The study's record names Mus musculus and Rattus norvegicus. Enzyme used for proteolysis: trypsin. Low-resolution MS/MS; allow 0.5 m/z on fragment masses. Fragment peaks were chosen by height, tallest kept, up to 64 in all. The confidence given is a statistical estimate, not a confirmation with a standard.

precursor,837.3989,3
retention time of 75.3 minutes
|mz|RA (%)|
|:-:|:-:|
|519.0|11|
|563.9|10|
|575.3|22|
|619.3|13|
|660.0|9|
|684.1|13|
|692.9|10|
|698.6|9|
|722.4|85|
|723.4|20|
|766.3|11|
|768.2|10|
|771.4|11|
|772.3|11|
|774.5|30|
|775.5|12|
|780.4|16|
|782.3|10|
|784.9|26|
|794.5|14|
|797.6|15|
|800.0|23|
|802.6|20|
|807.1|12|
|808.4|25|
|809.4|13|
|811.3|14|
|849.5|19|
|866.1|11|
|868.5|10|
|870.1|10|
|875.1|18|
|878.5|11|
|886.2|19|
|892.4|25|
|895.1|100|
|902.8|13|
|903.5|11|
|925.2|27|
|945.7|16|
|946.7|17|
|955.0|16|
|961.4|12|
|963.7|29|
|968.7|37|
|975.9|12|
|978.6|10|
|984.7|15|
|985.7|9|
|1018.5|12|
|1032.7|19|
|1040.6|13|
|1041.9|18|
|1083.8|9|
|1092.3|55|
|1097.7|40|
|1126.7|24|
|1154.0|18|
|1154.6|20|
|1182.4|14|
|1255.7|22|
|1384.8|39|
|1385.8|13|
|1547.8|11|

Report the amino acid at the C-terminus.
The residue is lysine (K).

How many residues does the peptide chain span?
Peptide length = 21 residues.

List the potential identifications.
1. MATITCTRFTEEYQLFEELGK (confidence 99%)

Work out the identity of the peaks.
575.3 -> y5, 963.7 -> y8, 945.7 -> y15++, 878.5 -> b8, 1547.8 -> b13, 774.5 -> b13++, 968.7 -> b16++, 1097.7 -> b18++, 1154.0 -> b19++, 563.9 -> b10++ or y9++, 684.1 -> b12-H2O++ or y11-H2O++, 692.9 -> y11++ or b12++, 722.4 -> y6 or b7, 895.1 -> b15++ or y14++, 1126.7 -> y9 or b10, 1255.7 -> y10 or b11, 1384.8 -> y11 or b12

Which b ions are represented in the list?
b8, b13, b16, b18 and b19.

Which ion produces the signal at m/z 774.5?
m/z 774.5 represents b13++, namely the first 13 residues (MATITCTRFTEEY), charge 2+.

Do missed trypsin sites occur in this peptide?
No cut occurred after R8, so the count is 1.

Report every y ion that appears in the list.
y5, y8 and y15.